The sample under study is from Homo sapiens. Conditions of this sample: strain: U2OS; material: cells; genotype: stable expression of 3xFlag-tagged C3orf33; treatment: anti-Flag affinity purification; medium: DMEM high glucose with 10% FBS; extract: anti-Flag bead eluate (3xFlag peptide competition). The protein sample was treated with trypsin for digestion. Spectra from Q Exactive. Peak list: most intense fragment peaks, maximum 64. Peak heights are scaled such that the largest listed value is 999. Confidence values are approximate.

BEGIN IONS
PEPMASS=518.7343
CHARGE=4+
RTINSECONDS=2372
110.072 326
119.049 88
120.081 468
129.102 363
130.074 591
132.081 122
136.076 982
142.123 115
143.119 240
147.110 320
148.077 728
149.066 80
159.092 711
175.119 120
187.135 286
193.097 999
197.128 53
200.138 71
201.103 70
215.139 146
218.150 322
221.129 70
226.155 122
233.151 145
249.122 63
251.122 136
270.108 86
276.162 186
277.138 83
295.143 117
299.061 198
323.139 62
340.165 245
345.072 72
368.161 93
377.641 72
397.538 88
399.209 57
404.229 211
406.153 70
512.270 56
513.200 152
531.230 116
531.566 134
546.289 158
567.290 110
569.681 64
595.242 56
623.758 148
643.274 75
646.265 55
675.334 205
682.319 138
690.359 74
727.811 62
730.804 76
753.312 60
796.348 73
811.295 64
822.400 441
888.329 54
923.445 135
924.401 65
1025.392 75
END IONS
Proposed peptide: [Carbamidomethyl]-YFLHDDRDDGVDYWAK
Confidence in the match: 65%
Neutral mass: 2070.908 Da
Explained peaks: 218.150 y2+, 404.229 y3+, 567.290 y4+, 682.319 y5+, 727.811 y12++, 796.348 y13++, 531.230 y13+++, 368.161 b2+, 646.265 b10++, 753.312 b12++, 129.102 y1-H2O+, 200.138 y2-H2O+, 193.097 a1+, 340.165 a2+, 110.072 Imm-H, 120.081 Imm-F, 136.076 Imm-Y, 159.092 Imm-W, 531.566 y13+++ isotope